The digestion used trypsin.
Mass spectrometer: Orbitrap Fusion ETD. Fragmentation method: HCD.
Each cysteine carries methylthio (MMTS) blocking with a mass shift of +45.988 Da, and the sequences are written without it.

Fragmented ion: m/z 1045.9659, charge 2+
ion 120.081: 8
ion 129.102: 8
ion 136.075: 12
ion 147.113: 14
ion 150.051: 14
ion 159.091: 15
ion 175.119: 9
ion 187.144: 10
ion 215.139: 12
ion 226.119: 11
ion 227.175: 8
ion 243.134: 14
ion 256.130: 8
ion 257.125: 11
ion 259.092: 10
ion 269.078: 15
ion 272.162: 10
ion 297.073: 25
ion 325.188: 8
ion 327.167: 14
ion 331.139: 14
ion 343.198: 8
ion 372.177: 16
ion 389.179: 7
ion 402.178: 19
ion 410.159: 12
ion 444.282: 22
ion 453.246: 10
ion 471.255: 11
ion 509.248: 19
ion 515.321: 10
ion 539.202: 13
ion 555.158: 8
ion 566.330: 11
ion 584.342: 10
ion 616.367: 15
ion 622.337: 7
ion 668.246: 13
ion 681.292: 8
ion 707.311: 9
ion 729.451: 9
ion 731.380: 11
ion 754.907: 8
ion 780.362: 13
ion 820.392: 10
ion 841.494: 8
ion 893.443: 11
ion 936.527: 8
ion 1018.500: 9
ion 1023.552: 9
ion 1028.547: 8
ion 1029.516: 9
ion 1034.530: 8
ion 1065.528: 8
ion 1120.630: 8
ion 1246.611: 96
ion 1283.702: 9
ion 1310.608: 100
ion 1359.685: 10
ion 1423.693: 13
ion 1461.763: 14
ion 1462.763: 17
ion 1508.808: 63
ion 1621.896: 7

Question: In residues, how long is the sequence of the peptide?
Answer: 17 residues long.

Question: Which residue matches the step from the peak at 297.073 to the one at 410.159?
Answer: Peak-to-peak difference 113.086; matches leucine or isoleucine (L/I), residue mass 113.084.

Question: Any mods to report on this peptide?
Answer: Affirmative: oxidation on M11.

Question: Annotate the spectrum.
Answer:
y(1): 175.12
y(4): 509.25
y(5): 622.34
y(11): 1310.61
y(12): 1423.69
b(2): 297.07
b(3): 410.16
b(4): 539.20
b(5): 668.25
y(9)-CH4SO: 1034.53
y(11)-CH4SO: 1246.61
a(2): 269.08
int IEE: 372.18
imm F: 120.08
imm Y: 136.08

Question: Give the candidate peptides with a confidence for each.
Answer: CFIEEIPDETM[+15.9949]VIGNYR (99%)
Further peaks fit a co-eluting peptide: TLGAQLPQYYEVLTAPISK, charge 2, m/z 1046.57; its peaks: y(1) 147.11, b(2) 215.14, b(3) 272.16, b(4) 343.20, y(4) 444.28, b(5) 471.26, y(5) 515.32, b(6) 584.34, y(6) 616.37, y(7) 729.45, y(10) 1120.63, y(13) 1508.81, y(14) 1621.90